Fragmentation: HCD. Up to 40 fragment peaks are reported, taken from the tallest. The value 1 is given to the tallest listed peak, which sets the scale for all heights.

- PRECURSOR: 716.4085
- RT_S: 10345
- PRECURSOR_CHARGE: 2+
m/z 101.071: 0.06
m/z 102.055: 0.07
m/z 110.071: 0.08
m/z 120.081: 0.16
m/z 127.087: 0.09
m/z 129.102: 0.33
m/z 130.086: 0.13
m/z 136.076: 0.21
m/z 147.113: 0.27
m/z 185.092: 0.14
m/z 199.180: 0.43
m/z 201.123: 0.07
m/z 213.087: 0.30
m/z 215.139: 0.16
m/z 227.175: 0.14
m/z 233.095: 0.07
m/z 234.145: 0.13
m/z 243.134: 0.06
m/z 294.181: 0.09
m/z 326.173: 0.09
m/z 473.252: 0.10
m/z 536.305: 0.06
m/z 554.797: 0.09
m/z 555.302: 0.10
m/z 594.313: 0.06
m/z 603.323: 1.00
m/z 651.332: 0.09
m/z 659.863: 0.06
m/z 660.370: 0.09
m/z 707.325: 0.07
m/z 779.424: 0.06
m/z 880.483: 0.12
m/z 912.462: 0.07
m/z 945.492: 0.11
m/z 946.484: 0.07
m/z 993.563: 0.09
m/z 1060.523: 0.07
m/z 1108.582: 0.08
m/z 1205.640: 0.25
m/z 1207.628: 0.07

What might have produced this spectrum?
{"ILPDITKDELFK": "99%"}

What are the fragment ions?
603.323: y10²⁺, 199.180: a2, 129.102: y1-H2O, 213.087: int. PD, 147.113: y1, 1205.640: y10, 120.081: imm F, 215.139: int. IT, 227.175: b2, 185.092: int. PD-CO, 130.086: y1-NH3, 880.483: y7, 555.302: y9²⁺ 13C, 651.332: y5, 294.181: y2, 554.797: y9²⁺, 993.563: y8, 326.173: int. LPD, 1108.582: y9, 102.055: imm E, 594.313: y10-H2O²⁺, 536.305: y4, 779.424: y6, 659.863: y11²⁺, 243.134: int. EL

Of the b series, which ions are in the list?
b2.